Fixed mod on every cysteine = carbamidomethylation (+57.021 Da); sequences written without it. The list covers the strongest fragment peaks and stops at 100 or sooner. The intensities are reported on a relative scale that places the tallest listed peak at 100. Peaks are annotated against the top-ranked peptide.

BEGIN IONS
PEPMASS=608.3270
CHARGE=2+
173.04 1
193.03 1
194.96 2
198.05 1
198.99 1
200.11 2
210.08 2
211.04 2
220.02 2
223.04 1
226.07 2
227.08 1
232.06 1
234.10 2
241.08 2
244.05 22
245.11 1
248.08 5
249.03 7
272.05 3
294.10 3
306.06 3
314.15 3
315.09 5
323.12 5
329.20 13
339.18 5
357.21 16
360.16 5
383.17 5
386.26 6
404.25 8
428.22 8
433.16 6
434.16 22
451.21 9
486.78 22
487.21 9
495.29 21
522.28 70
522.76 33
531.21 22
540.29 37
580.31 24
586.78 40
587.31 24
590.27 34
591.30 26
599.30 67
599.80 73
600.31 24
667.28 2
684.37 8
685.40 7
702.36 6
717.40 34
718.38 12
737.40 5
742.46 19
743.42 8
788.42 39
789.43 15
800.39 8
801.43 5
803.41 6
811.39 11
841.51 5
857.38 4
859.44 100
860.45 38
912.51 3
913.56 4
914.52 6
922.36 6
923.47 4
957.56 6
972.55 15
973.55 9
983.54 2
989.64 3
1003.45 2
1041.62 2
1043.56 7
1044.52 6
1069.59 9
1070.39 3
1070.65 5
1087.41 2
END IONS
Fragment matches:
294.10	y2
580.31	y5
717.40	y6
788.42	y7
859.44	y8
972.55	y9
486.78	y9^2
1043.56	y10
522.28	y10^2
244.05	b3
357.21	b4
428.22	b5
737.40	b8
922.36	b10
1069.59	b11
841.51	y8-18
226.07	b3-18
339.18	b4-18
329.20	a4
599.80	prec-18^2
718.38	y6 iso1
789.43	y7 iso1
860.45	y8 iso1
923.47	b10 iso1
973.55	y9 iso1
1044.52	y10 iso1
1070.39	b11 iso1
Candidate sequences: {"TAAIAAHTNAFK": "almost certain, 99%"}
Modified residues: none
Molecular formula: C54H86N16O16
Matched intensity: 50%
Bond coverage: 9 of 11
Protein: FAD-linked oxidase (BAE27_12315, A0A1E7YK78)
Location: 511-522
Precursor neutral mass: 1214.639 Da
Residues the ladder does not order: T1-A2, N9-A10

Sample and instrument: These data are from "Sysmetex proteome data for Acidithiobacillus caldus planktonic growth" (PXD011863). Sample from Acidithiobacillus caldus. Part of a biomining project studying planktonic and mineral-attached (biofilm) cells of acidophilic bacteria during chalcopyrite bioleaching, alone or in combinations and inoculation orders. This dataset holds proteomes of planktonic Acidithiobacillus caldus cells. The digesting enzyme was trypsin. The spectra were recorded on LTQ Orbitrap Elite. Fragments were measured at unit resolution, so match them within 0.5 m/z.